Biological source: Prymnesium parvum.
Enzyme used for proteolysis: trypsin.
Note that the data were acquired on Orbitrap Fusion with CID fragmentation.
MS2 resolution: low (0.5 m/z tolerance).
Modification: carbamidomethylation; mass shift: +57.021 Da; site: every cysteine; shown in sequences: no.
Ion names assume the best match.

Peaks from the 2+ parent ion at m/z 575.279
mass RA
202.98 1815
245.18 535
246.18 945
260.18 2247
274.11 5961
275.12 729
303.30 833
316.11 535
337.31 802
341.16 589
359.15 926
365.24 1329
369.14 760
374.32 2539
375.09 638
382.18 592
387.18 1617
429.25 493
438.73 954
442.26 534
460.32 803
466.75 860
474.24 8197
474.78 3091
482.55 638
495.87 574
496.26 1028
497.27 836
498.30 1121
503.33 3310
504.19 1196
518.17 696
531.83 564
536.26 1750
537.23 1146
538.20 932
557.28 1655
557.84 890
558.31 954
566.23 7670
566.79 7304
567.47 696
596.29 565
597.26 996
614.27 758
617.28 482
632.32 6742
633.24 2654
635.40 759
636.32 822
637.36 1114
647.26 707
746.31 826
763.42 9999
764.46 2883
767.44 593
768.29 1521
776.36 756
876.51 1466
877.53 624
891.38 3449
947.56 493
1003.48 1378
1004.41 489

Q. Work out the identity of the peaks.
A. y2 +RK at 303.30, y3 +A at 374.32, y4 +E at 503.33, y5 +E at 632.32, y6 +M at 763.42, y6++ at 382.18, y7 +L at 876.51, y7++ at 438.73, y8 +A at 947.56, y8++ at 474.24, y9++ +D at 531.83, b2 +SD at 202.98, b3 +A at 274.11, b4 +L at 387.18, b5 +M at 518.17, b6 +E at 647.26, b7 +E at 776.36, b9 +AR at 1003.48, y5-H2O at 614.27, b4-H2O at 369.14, a3 at 246.18, a4 at 359.15, precursor-H2O++ at 566.23, y4 13C at 504.19, y5 13C at 633.24, y6 13C at 764.46, y7 13C at 877.53, b9 13C at 1004.41

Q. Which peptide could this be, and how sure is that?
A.
1. SDALMEEARK (confidence 0.99)

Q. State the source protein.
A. glutamate-1-semialdehyde 2,1-aminomutase (AB1Y20_012004, A0AB34IPD1), residues 39 to 48.